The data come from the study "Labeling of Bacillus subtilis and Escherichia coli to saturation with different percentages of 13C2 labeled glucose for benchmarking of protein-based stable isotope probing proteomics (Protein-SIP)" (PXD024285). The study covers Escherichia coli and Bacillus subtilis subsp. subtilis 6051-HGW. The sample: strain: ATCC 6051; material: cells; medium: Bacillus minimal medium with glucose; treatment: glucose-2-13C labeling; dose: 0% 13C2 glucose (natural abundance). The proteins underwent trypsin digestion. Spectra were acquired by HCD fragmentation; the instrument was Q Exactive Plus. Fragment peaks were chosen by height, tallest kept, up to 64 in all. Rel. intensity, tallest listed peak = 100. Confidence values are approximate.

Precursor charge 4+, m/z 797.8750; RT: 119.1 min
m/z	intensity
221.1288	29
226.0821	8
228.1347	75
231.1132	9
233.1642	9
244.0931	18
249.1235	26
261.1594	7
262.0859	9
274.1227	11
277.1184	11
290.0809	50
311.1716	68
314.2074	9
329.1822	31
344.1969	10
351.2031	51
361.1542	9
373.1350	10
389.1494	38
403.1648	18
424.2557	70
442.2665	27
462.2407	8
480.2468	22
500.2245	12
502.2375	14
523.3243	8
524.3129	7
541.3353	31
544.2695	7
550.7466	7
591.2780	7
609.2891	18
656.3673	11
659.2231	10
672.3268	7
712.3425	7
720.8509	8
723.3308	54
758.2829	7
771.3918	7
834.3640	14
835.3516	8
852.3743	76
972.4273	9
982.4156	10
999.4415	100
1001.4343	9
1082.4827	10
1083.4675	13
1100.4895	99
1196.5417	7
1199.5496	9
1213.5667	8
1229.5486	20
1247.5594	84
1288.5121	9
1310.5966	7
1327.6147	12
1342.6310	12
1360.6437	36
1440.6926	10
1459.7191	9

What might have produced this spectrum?
NITIVDDQGNEQLC[+57.0215]EVLFTFENEEFGK (confidence 99%)

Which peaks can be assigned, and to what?
y3 at 351.2031, y4 at 480.2468, y5 at 609.2891, y6 at 723.3308, y7 at 852.3743, y8 at 999.4415, y8^2 at 500.2245, y9 at 1100.4895, y9^2 at 550.7466, y10 at 1247.5594, y11 at 1360.6437, y12 at 1459.7191, b2 at 228.1347, b3 at 329.1822, b4 at 442.2665, b5 at 541.3353, b6 at 656.3673, b7 at 771.3918, b11 at 1199.5496, b12 at 1327.6147, b13 at 1440.6926, y5-18 at 591.2780, y7-18 at 834.3640, y7-17 at 835.3516, y8-17 at 982.4156, y9-18 at 1082.4827, y9-17 at 1083.4675, y10-18 at 1229.5486, y11-18 at 1342.6310, b3-18 at 311.1716, b4-18 at 424.2557, b5-18 at 523.3243, b5-17 at 524.3129, b12-17 at 1310.5966, int FT-28 at 221.1288, int FT-18 at 231.1132, int LF-28 at 233.1642, int DQ at 244.0931, int FT at 249.1235, int LF at 261.1594, int C[+57.0215]E-28 at 262.0859, int LC[+57.0215] at 274.1227, int FE at 277.1184, int C[+57.0215]E at 290.0809, int TIV at 314.2074, int ENE at 373.1350, int C[+57.0215]EV at 389.1494, int LC[+57.0215]E at 403.1648, int LC[+57.0215]EV at 502.2375

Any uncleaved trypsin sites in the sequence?
It has none.

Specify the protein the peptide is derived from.
UPF0473 protein YrzB (yrzB, O34828, Bacillus subtilis), residues 7 to 33.

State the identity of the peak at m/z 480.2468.
It is y4 at m/z 480.2468: the last 4 residues (EFGK), charge 1+.

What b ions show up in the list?
b2, b3, b4, b5, b6, b7, b11, b12 and b13.